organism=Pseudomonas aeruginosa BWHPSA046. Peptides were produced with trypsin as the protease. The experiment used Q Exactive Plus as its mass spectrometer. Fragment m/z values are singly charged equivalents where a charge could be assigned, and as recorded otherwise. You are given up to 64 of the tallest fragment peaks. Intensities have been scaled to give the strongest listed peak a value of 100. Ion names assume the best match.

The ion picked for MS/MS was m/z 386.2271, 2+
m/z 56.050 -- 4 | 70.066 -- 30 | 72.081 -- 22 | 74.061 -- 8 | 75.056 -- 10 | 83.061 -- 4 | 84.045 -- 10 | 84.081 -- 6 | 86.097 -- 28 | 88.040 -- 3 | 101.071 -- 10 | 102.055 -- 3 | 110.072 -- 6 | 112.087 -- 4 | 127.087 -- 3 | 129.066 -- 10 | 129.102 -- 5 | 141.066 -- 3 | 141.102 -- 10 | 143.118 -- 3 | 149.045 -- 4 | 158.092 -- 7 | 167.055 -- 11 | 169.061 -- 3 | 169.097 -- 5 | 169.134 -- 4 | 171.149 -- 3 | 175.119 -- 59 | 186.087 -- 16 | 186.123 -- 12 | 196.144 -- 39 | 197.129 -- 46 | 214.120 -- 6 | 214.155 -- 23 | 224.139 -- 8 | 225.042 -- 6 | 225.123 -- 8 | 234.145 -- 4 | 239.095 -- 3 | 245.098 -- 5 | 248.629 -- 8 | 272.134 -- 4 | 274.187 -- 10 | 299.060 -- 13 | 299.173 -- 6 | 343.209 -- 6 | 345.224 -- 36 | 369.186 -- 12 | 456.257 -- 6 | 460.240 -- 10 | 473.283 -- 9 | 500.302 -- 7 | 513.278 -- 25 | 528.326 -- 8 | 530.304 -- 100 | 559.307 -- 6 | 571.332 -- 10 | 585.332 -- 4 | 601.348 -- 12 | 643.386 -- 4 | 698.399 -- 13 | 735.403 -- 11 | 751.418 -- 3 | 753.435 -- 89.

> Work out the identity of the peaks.
175.119 is y1 +R, 274.187 is y2 +V, 345.224 is y3 +A, 473.283 is y4 +Q, 530.304 is y5 +G, 643.386 is y6 +I, 299.173 is b3 +QIG, 158.092 is y1-NH3, 456.257 is y4-NH3, 513.278 is y5-NH3, 224.139 is b2-H2O, 225.123 is b2-NH3, 101.071 is a1, 214.155 is a2, 186.087 is internal-GQ, 72.081 is imm V, 84.045 is imm Q-NH3, 86.097 is imm L/I, 112.087 is imm R-NH3

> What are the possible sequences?
QIGQAVR, 99%

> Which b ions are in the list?
b3.

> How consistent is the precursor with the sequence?
The calculated value is m/z 386.2272, and the resulting error is -0.3 ppm.